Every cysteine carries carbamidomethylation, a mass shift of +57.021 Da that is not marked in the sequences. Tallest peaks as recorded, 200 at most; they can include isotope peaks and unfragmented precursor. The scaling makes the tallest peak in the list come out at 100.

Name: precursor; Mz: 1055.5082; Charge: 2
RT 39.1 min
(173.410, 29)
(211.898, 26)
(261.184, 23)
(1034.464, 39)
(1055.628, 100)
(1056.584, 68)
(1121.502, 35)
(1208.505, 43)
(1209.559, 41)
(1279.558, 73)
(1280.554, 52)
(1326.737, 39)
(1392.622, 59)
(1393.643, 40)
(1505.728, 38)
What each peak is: y9 (1034.464); y10 +S (1121.502); y11 +S (1208.505); y12 +A (1279.558); y13 +L (1392.622); y14 +I (1505.728); y12 M+1 (1280.554)
Best match: EQYLAILASSPDW[Dioxidation]DGSVAR [0.35]

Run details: The sample derives from Ferrimicrobium acidiphilum DSM 19497. Proteins were digested with trypsin. The fragmentation method was HCD, and the measurements were made on Orbitrap Fusion.